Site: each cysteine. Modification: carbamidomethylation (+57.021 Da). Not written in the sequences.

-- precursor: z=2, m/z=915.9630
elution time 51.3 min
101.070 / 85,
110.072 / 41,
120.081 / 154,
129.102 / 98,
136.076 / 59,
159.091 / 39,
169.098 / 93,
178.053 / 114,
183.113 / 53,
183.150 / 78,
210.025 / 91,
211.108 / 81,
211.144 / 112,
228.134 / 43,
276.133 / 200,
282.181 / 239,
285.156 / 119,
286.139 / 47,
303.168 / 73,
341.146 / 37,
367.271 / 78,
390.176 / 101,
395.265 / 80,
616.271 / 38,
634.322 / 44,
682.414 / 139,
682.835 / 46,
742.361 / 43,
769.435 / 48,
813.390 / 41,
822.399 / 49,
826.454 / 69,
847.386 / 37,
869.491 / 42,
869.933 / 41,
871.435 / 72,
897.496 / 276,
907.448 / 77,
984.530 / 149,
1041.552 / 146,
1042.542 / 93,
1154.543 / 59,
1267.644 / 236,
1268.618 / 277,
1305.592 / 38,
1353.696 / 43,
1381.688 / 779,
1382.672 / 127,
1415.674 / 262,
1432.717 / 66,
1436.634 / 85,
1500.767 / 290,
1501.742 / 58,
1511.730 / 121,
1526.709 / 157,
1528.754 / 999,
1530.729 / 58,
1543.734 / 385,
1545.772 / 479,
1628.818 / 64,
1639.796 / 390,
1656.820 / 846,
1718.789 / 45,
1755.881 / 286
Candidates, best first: {"LPAIMRSGASGPENFQVG": "99%"}
Formula: C79H127N23O25S
Bond coverage: 14 of 17
Protein: Talin-1 (TLN1, Q9Y490)
Location: 449-466
Protein's organism: Homo sapiens
Measured neutral mass: 1829.911 Da
Residues the ladder does not order: L1-P2, M5-R6, P12-E13
Fragment ions:
- y3, 303.168
- y8, 847.386
- y14, 1436.634
- b2, 211.144
- b3, 282.181
- b4, 395.265
- b6, 682.414
- b7, 769.435
- b8, 826.454
- b9, 897.496
- b10, 984.530
- b11, 1041.552
- b13, 1267.644
- b13++, 634.322
- b14, 1381.688
- b15, 1528.754
- b16, 1656.820
- b17, 1755.881
- y3-H2O, 285.156
- y3-NH3, 286.139
- b14-NH3++, 682.835
- b15-NH3, 1511.730
- b16-NH3, 1639.796
- b17-NH3++, 869.933
- a2, 183.150
- a4, 367.271
- a14, 1353.696
- a15, 1500.767
- a16, 1628.818
- parent-NH3++, 907.448
- internal PA, 169.098
- internal QV, 228.134
- internal FQ, 276.133
- internal PEN, 341.146
- internal NFQ, 390.176
- internal PENFQ, 616.271
- imm(Q), 101.070
- imm(F), 120.081

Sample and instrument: The sample analysed here came from Homo sapiens. Experimental condition: material: blood plasma; extract: acetonitrile precipitation and HLB solid-phase extraction (peptides). A protease was not used on the sample before the peptides were measured. Source instrument: Q Exactive.